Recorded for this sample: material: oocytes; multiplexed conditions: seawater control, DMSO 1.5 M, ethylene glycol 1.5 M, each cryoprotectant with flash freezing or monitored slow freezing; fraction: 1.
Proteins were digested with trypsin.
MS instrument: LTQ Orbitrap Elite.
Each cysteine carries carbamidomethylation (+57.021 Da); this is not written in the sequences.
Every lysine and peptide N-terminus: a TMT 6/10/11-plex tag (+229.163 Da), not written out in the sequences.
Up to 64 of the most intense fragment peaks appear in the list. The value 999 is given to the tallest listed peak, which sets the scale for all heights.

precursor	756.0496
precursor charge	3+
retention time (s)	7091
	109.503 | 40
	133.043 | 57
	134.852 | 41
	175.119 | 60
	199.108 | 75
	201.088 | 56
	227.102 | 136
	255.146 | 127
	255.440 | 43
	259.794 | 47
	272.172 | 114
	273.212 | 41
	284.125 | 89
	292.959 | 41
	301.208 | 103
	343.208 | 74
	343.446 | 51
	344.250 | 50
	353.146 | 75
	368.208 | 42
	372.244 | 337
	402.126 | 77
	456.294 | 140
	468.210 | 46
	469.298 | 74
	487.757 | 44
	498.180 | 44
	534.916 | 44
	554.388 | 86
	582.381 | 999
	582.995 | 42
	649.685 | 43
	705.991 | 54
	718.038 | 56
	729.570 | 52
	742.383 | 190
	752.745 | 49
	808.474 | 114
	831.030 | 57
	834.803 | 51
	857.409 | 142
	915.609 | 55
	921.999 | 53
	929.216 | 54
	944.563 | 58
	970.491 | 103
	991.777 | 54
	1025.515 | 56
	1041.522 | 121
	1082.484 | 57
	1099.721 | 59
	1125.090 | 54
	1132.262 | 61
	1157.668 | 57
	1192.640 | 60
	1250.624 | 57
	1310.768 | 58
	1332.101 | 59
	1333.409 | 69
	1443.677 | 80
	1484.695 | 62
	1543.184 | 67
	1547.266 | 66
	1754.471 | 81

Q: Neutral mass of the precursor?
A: Applying (m/z − 1.00728) × 3 yields 2265.127 Da.

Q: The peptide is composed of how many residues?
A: Its length is 20 residues.

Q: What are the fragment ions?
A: y1 +R = 175.119 | y2 +P = 272.172 | y3 +A = 343.208 | y4 +I = 456.294 | y7 +NGD = 742.383 | y8 +D = 857.409 | y9 +I = 970.491 | y10 +A = 1041.522 | b1 +A = 301.208 | b2 +A = 372.244 | b3 +P = 469.298 | b4 +L = 582.381 | b6 +PE = 808.474 | b8 +GC = 1025.515 | y2-NH3 = 255.146 | a1 = 273.212 | a2 = 344.250 | a4 = 554.388 | int(PE-CO) = 199.108 | int(AE) = 201.088 | int(PE) = 227.102 | int(PEG) = 284.125 | int(DNGD) = 402.126 | imm. C(cam) = 133.043

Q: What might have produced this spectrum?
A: AAPLPEGCAEAIDNGDIAPR (0.99)

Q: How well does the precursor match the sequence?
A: The error is +0.3 ppm, given a calculated m/z of 756.0494.

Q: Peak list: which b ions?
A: b1, b2, b3, b4, b6 and b8.